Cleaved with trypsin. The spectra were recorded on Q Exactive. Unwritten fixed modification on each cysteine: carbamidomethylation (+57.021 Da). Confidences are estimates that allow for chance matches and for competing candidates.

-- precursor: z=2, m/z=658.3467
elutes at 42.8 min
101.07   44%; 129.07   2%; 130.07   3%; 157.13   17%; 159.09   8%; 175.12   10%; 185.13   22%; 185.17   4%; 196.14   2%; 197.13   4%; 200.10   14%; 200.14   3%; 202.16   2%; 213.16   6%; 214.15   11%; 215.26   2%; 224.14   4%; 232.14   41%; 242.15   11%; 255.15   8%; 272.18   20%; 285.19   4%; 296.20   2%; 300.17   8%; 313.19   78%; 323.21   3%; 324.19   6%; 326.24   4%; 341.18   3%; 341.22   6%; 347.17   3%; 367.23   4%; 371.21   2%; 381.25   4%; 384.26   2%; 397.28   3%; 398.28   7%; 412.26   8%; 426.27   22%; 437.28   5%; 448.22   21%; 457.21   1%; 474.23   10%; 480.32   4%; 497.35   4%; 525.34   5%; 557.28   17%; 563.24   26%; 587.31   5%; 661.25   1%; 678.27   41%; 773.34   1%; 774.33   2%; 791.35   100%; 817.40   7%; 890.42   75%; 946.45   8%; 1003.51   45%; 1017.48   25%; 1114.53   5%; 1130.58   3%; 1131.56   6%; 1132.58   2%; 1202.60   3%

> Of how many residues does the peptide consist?
A total of 12 residues.

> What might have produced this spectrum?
{"LAQLVLDDTDGR": 0.99}

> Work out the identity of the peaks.
101.07	imm Q
157.13	a(2)
175.12	y(1)
185.13	b(2)
185.17	int LV-CO
200.10	int AQ
213.16	int LV
214.15	int QL-CO
232.14	y(2)
242.15	int QL
285.19	a(3)
313.19	b(3)
326.24	int LVL
341.22	int QLV
347.17	y(3)
398.28	a(4)
412.26	int AQLV
426.27	b(4)
448.22	y(4)
497.35	a(5)
525.34	b(5)
557.28	y(10)-H2O 2+
563.24	y(5)
661.25	y(6)-NH3
678.27	y(6)
773.34	y(7)-H2O
774.33	y(7)-NH3
791.35	y(7)
890.42	y(8)
1003.51	y(9)
1114.53	y(10)-NH3
1131.56	y(10)
1202.60	y(11)

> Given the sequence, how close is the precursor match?
Theoretical m/z 658.3462; mass error +0.7 ppm.